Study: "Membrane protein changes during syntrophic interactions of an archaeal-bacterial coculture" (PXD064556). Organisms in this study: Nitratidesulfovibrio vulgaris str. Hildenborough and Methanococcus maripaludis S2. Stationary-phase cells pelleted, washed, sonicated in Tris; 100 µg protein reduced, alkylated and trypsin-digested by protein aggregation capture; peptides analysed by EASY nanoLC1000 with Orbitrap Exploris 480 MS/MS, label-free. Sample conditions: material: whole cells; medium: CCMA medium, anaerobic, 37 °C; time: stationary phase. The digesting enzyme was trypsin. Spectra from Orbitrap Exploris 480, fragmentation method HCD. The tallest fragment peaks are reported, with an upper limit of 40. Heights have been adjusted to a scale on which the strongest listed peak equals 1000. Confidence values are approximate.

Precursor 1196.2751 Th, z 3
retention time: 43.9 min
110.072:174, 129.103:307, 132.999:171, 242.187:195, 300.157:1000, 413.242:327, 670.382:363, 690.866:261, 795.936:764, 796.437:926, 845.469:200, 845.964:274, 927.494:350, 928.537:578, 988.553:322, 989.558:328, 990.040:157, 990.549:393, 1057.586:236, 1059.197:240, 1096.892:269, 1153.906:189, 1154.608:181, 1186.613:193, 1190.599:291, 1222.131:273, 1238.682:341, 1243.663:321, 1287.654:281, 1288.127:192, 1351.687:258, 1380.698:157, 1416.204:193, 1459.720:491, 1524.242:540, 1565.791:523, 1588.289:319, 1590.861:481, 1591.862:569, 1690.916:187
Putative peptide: DALLKESEQMAYNDAAFVPLHWEPLSWAARK, strong
Formula: C164H244N42O47S
Mass error: +8.9 ppm
Bond coverage: 10 of 30
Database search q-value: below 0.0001
From protein: Oligopeptide/dipeptide ABC transporter, periplasmic oligopeptide/dipeptide-binding protein (DVU_0169, Q72FP4)
Position in protein: 467-497
Measured neutral mass: 3585.803 Da
Matched peaks: y8 at 928.537, y9 at 1057.586, y10 at 1243.663, y11^2+ at 690.866, y13 at 1590.861, y13^2+ at 795.936, y14^2+ at 845.469, y17^2+ at 990.040, b3 at 300.157, b4 at 413.242, b6 at 670.382, y1-18 at 129.103, parent-17^3+ at 1190.599, Imm-H at 110.072, y13^2+ M+1 at 796.437, y14^2+ M+1 at 845.964, y13 M+1 at 1591.862